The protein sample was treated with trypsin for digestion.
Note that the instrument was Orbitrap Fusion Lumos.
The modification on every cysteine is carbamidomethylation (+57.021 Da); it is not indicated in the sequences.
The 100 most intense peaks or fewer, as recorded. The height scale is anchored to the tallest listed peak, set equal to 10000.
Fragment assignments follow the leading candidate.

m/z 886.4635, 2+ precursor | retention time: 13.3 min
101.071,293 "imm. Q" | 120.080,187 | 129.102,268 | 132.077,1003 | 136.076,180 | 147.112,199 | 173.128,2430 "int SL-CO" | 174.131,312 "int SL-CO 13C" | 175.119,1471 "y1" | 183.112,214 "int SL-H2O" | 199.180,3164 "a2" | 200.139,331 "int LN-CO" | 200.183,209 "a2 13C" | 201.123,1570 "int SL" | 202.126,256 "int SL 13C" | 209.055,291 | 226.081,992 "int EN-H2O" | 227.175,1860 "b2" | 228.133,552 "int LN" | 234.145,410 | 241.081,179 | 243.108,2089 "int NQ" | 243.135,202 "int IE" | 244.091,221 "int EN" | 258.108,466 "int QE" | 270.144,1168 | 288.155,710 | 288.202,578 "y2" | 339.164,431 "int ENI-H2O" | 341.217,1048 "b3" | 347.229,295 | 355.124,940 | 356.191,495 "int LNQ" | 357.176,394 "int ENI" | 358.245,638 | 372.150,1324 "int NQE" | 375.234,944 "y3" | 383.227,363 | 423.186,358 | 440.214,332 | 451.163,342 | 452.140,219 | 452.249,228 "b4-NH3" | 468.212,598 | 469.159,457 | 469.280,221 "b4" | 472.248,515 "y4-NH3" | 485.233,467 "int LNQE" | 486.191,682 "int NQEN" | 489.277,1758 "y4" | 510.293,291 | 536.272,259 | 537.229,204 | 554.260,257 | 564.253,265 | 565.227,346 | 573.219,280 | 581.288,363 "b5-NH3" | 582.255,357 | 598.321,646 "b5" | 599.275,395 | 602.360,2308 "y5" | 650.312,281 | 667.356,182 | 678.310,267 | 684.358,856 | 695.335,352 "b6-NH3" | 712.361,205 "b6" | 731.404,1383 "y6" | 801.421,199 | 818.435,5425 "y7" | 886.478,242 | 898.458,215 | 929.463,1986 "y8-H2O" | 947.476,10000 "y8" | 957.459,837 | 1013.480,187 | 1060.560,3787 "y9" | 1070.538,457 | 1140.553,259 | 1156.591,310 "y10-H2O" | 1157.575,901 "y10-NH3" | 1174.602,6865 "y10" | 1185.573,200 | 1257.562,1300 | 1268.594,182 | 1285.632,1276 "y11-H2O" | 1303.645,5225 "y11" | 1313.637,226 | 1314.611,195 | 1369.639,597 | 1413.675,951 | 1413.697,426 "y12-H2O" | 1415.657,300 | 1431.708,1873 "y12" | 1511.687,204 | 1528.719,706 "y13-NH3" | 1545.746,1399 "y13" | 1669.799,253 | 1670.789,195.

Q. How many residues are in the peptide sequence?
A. 15 amino acid residues.

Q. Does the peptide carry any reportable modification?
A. No, there is none to report.

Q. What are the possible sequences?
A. LLNQENIESELNSLR - 0.99